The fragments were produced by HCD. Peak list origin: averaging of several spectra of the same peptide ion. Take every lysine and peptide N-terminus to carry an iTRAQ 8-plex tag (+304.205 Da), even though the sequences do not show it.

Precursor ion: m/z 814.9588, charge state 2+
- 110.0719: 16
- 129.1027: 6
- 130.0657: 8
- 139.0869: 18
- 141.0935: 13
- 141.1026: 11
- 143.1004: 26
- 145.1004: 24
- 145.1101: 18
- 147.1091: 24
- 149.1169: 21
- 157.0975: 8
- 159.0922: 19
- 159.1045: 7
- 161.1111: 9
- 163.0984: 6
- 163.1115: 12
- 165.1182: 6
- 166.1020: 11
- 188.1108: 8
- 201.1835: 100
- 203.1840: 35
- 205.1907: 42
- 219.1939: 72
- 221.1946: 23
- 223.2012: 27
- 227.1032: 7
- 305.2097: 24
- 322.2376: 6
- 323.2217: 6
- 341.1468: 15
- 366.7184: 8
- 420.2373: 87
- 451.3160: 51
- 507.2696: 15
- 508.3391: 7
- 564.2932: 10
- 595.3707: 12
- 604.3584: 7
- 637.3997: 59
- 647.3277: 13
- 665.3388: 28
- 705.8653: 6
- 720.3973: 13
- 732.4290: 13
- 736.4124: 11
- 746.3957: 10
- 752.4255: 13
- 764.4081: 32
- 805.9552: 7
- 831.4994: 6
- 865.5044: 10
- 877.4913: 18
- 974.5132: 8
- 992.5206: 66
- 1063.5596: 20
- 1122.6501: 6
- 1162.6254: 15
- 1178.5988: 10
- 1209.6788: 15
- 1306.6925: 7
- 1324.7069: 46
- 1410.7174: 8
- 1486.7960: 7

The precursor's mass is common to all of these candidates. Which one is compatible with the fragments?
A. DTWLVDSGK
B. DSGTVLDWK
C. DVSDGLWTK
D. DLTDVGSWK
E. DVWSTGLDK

B, namely DSGTVLDWK.

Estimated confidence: secure
Ions assigned:
159.0922  imm. W
305.2097  cleaved tag
420.2373  b1
451.3160  y1
507.2696  b2
564.2932  b3
637.3997  y2
647.3277  b4-H2O
665.3388  b4
736.4124  a5
746.3957  b5-H2O
752.4255  y3
764.4081  b5
805.9552  prec-H2O^2+
865.5044  y4
877.4913  b6
974.5132  b7-H2O
992.5206  b7
1122.6501  y7
1178.5988  b8
1209.6788  y8